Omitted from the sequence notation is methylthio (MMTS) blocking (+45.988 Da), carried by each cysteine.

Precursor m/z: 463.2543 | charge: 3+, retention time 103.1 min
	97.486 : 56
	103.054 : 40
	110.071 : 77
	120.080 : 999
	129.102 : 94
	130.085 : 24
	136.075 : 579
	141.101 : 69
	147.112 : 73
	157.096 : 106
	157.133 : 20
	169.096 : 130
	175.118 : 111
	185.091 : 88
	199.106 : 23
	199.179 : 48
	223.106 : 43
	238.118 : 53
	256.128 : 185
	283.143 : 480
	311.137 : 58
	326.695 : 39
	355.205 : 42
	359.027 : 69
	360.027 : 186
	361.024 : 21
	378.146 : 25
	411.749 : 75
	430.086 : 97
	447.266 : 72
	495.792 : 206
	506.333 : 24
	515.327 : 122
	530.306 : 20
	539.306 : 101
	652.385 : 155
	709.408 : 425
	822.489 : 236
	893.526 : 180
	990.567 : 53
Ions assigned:
175.118  y1 +R
515.327  y4 +NLL
652.385  y5 +H
326.695  y5 2+
709.408  y6 +G
355.205  y6 2+
822.489  y7 +L
411.749  y7 2+
893.526  y8 +A
447.266  y8 2+
495.792  y9 2+ +P
539.306  y10 2+ +S
311.137  b2 +FY
530.306  y10-H2O 2+
283.143  a2
141.101  int. PA-CO
157.096  int. SP-CO
169.096  int. PA
185.091  int. SP
238.118  int. SPA-H2O
256.128  int. SPA
110.071  imm. H
120.080  imm. F
136.075  imm. Y
Plausible peptides: {"FYSPALGHNLLR": "99%"}
Theoretical neutral mass: 1386.7408 Da; Precursor error: +0.2 ppm; Bonds covered: 8 of 11; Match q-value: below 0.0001; From protein: Monoacylglycerol lipase (MGL2, Q03649); Location: 279-290; Species: Saccharomyces cerevisiae; Neutral mass: 1386.741 Da; Stretches of unproven order: F1-Y2, N9-L11

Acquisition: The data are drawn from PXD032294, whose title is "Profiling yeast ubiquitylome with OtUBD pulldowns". The sample was obtained from Saccharomyces cerevisiae. Sample details: material: whole cell lysate, affinity pulldown eluate; medium: YPD; time: mid-exponential phase. Digestion enzyme: trypsin. Tandem mass spectra were obtained on Q Exactive.